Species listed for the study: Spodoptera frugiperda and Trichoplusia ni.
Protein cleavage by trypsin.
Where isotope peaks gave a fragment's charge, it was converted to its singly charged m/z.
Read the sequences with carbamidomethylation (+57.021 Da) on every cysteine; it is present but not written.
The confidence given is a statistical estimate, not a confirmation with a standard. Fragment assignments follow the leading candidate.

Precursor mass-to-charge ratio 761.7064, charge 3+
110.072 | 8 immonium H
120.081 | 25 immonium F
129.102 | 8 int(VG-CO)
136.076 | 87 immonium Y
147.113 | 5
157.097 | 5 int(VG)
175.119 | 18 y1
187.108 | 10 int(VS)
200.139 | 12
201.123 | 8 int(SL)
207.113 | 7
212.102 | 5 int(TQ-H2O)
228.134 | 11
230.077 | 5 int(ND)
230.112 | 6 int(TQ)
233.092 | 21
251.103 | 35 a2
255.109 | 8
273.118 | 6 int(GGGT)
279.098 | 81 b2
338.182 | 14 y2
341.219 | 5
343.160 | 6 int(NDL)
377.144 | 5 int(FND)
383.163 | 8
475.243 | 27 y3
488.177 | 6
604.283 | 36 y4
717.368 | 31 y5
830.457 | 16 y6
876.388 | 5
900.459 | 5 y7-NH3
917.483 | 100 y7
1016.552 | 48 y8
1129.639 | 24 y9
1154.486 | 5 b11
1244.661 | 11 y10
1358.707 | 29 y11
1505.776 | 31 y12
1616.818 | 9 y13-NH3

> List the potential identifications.
YDVGGGTQFNDLVSLIEHYR [very strong, 99%]

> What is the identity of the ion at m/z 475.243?
For m/z 475.243, the assignment is y3: the last 3 residues (HYR), charge 1+.

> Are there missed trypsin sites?
Count: 0.

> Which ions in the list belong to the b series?
b2 and b11.